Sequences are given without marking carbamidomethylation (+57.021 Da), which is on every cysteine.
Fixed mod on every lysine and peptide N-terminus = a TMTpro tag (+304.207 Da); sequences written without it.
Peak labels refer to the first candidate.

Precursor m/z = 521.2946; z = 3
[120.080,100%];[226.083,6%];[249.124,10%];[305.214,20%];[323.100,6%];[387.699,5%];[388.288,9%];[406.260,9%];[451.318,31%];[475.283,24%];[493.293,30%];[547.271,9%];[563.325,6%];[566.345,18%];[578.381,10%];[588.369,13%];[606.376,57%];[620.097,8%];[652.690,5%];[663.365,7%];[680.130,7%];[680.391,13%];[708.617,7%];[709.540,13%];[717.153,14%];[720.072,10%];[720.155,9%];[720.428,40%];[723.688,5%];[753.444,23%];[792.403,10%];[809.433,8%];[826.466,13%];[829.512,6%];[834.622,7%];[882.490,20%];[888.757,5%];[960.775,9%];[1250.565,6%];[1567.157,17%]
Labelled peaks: y1+ +K (451.318) | y2+ +D (566.345) | y3+ +N (680.391) | y4+ +E (809.433) | b1+ +T (406.260) | b2+ +S (493.293) | b3+ +L (606.376) | b4+ +F (753.444) | b5+ +E (882.490) | y3-NH3+ (663.365) | y4-NH3+ (792.403) | b2-H2O+ (475.283) | b3-H2O+ (588.369) | a3+ (578.381) | immonium F (120.080) | intact tag (305.214)
Leading candidate: TSLFENDK (0.99)
Formula: C57[13C]14H114N12[15N]4O22 | Error: -1.6 ppm | Bonds covered: 7 of 7 | Protein's organism: Homo sapiens | Neutral mass: 1560.862 Da

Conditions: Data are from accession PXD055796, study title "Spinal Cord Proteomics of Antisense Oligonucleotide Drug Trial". The analysed material came from Homo sapiens. Post-mortem spinal cord tissue from C9orf72 ALS patients treated with the antisense oligonucleotide BIIB078, untreated C9orf72 ALS cases and controls was profiled by global proteomics to assess target engagement and proteome changes. Samples were TMT-multiplexed in two batches, each fractionated offline by high-pH reversed-phase chromatography. Proteolysis: trypsin. For these measurements the instrument was Orbitrap Astral and fragmentation was done by HCD.